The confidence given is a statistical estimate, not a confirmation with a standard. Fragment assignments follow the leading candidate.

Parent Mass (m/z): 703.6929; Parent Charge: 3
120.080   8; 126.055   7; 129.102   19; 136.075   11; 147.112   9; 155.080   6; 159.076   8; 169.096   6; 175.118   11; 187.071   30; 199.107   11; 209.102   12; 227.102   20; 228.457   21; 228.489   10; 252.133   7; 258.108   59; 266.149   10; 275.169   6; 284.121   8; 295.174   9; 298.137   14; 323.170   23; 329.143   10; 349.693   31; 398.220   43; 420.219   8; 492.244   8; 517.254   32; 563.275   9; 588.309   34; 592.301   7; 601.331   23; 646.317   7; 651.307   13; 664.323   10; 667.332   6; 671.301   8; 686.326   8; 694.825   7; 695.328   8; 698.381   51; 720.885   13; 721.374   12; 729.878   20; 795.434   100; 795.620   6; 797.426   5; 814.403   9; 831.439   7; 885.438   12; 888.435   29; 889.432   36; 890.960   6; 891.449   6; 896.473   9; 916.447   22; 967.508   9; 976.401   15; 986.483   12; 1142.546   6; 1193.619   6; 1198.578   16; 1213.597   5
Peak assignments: 129.102: y1-18; 147.112: y1; 155.080: PG internal; 159.076: a2; 169.096: AP internal; 187.071: b2; 199.107: TP internal; 227.102: PE internal; 252.133: PGP internal; 258.108: b3; 266.149: PAP internal; 275.169: y3; 298.137: APE internal; 323.170: APGP internal; 329.143: b4; 349.693: y8(2+); 398.220: y9(2+); 420.219: PGPAP internal; 492.244: PPAPE internal; 588.309: y13-18(2+); 601.331: y7; 651.307: b8; 698.381: y8; 720.885: y16-18(2+); 721.374: y16-17(2+); 729.878: y16(2+); 795.434: y9; 890.960: y20(2+); 896.473: y10; 916.447: b11; 967.508: y11; 1142.546: b13; 1193.619: y13; 1213.597: b14
Ranking:
#1 GEAAPGPAPPAPEATPPPASAAGK	0.99
Formula: C93H145N25O31
Calculated monoisotopic mass: 2108.0538 Da
Mass error: +1.4 ppm
Intensity explained: 65%
Backbone bonds with an ion: 12 of 23
Precursor neutral mass: 2108.057 Da

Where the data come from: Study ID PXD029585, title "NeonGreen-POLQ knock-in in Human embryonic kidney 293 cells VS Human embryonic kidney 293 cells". Sample organism: Homo sapiens. Sample conditions: strain: HEK-293T; material: nuclear extract; extract: mNeonGreen-Trap immunoprecipitation. Digestion enzyme: trypsin. Fragmentation: HCD; instrument: Orbitrap Exploris 480.